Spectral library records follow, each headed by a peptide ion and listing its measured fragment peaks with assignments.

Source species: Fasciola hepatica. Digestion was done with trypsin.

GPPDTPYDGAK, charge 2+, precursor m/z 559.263
127.086 <32%> [a2+]
129.103 <24%> [y1-H2O+]
155.082 <37%> [b2+]
242.158 <8%>
258.147 <9%> [y3-NH3+]
275.171 <16%> [y3+]
477.737 <7%>
482.227 <12%> [y9++]
488.244 <9%>
541.281 <10%>
572.303 <10%>
630.313 <10%>
650.302 <31%> [y6+]
724.889 <12%>
751.363 <22%> [y7+]
754.385 <25%>
774.396 <10%>
866.399 <31%> [y8+]
874.503 <12%>
884.417 <9%>
942.448 <9%>
945.388 <9%>
963.426 <89%>
963.452 <34%> [y9+]
963.472 <24%>
1030.502 <6%>
1060.480 <25%> [y10+]
1099.486 <19%>
1117.499 <100%>
1144.549 <6%>
1158.526 <9%>
1414.697 <6%>
1543.731 <12%>
Reliability: high, 99%

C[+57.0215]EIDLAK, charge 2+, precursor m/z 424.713
130.085 <6%> [y1-NH3+]
147.110 <8%> [y1+]
189.089 <6%>
218.154 <6%> [y2+]
260.134 <6%>
290.076 <8%> [b2+]
331.234 <15%> [y3+]
338.187 <9%>
403.163 <11%> [b3+]
416.207 <9%> [parent-NH3++]
446.263 <17%> [y4+]
499.610 <12%>
511.246 <8%>
533.287 <21%>
549.254 <6%>
559.356 <19%> [y5+]
579.794 <6%>
589.337 <6%>
670.384 <9%> [y6-H2O+]
705.381 <6%>
781.382 <4%>
800.297 <4%>
848.421 <100%> [parent+]
1279.659 <8%>
1296.650 <8%>
1375.782 <8%>
Reliability: high, 99%

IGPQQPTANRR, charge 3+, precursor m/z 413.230
101.073 <1%>
171.115 <3%> [b2+]
175.124 <1%>
226.119 <2%> [internal PQ]
226.163 <2%>
244.166 <3%>
300.168 <1%> [y5-H2O++]
340.819 <3%>
348.208 <3%>
350.857 <2%>
357.699 <2%> [y6++]
358.823 <2%>
359.815 <2%>
371.885 <2%>
372.808 <1%>
376.836 <2%>
377.790 <2%>
377.828 <3%>
385.214 <2%>
411.193 <1%>
421.718 <2%>
423.177 <2%>
429.984 <1%>
452.241 <1%>
456.215 <1%>
470.268 <1%>
485.746 <1%>
499.280 <1%> [y4-NH3+]
512.258 <2%>
554.289 <2%> [y10-NH3++]
563.802 <2%>
584.271 <1%>
619.267 <3%>
634.252 <2%>
697.342 <2%>
697.386 <1%> [y6-NH3+]
698.378 <1%>
706.708 <1%>
796.331 <1%>
807.379 <3%>
819.411 <1%>
824.989 <1%>
842.464 <3%> [y7+]
953.496 <3%> [y8-NH3+]
970.520 <5%> [y8+]
1021.472 <1%>
1067.569 <54%> [y9+]
1079.573 <1%>
1101.425 <1%>
1124.591 <61%> [y10+]
1124.601 <7%>
1170.465 <1%>
1237.675 <100%> [parent+]
1433.789 <1%>
1504.188 <2%>
Reliability: high, 98%

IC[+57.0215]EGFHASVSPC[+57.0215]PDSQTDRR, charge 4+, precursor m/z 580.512
166.112 <4%> [y2++]
240.132 <5%>
246.128 <7%> [a2+]
257.091 <3%>
258.085 <6%>
274.122 <11%> [b2+]
285.135 <5%> [internal FH]
290.081 <7%> [internal C[+57.0215]E]
312.153 <4%>
324.132 <5%>
331.217 <10%> [y2+]
342.160 <4%>
345.117 <4%>
347.105 <13%>
381.698 <17%> [y6++]
384.251 <4%>
411.197 <10%>
425.206 <4%>
432.199 <4%>
471.196 <5%> [internal EGFH]
571.602 <8%> [y15+++]
603.219 <7%>
639.963 <8%>
660.302 <8%>
676.634 <12%>
702.273 <7%>
735.974 <15%> [y19+++]
735.996 <24%>
736.323 <55%>
736.638 <19%>
736.669 <12%>
744.354 <12%>
752.871 <6%>
762.373 <7%> [y6+]
788.368 <32%> [y14++]
815.352 <5%> [b7+]
860.400 <6%> [y7-NH3+]
870.354 <8%>
888.367 <7%>
902.363 <5%>
943.484 <4%>
957.436 <8%> [y8-NH3+]
975.386 <8%>
985.546 <4%>
1088.455 <4%>
1117.451 <4%> [y9-NH3+]
1159.804 <11%>
1231.558 <14%> [y10+]
1232.448 <2%>
1246.540 <2%>
1301.518 <2%>
1318.582 <22%> [y11+]
1345.563 <4%> [b12+]
1382.599 <4%>
1417.648 <17%> [y12+]
1427.529 <4%>
1444.595 <5%>
1504.675 <40%> [y13+]
1576.721 <12%>
1712.764 <11%> [y15+]
1713.789 <6%>
2045.910 <48%> [y18+]
2187.919 <14%> [y19-H2O+]
2319.012 <100%> [parent+]
Reliability: high, 99%

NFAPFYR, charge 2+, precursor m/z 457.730
175.117 <15%> [y1+]
201.128 <9%>
234.121 <36%> [a2+]
245.102 <9%>
260.015 <10%>
262.123 <33%> [b2+]
291.657 <18%> [y4++]
316.133 <13%> [b3-NH3+]
322.639 <9%>
333.163 <40%>
440.169 <15%>
441.221 <20%>
534.218 <9%>
577.287 <9%> [b5+]
582.303 <100%> [y4+]
583.286 <9%>
583.326 <15%>
623.328 <9%>
653.330 <87%> [y5+]
653.357 <54%>
654.378 <14%>
728.432 <15%>
810.382 <14%>
Reliability: fairly high, 90%

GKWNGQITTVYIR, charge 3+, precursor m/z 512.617
120.085 <7%>
129.101 <15%>
129.111 <7%>
159.091 <7%> [imm(W)]
175.115 <9%>
177.103 <8%>
186.124 <9%> [b2+]
201.122 <7%> [internal TV]
288.204 <11%> [y2+]
288.219 <8%>
324.125 <7%>
349.137 <18%>
349.153 <8%>
378.729 <7%>
385.187 <14%>
416.300 <7%>
434.235 <7%> [y3-NH3+]
434.719 <10%> [b8-NH3++]
437.212 <12%>
451.249 <18%>
451.268 <79%> [y3+]
469.179 <9%>
477.171 <7%>
486.239 <7%> [b4+]
506.608 <10%> [parent-H2O+++]
526.235 <9%> [b5-NH3+]
534.239 <9%>
543.262 <9%> [b5+]
550.311 <13%>
550.334 <75%> [y4+]
550.364 <9%>
551.251 <10%>
560.292 <10%>
612.422 <38%>
633.369 <8%> [y5-H2O+]
636.280 <8%>
637.300 <8%>
651.364 <40%>
651.386 <87%> [y5+]
652.412 <13%>
654.303 <22%> [b6-NH3+]
671.302 <10%>
671.324 <35%> [b6+]
671.344 <9%>
672.312 <11%>
716.409 <29%>
752.384 <8%>
752.421 <88%> [y6+]
752.448 <43%>
753.406 <9%>
784.398 <31%> [b7+]
785.428 <8%>
816.511 <8%>
865.491 <16%>
865.537 <13%>
885.464 <10%> [b8+]
885.467 <17%>
950.487 <8%>
967.496 <19%>
970.467 <13%>
986.513 <14%> [b9+]
1024.594 <100%>
1293.526 <9%>
1499.813 <36%>
Reliability: high, 99%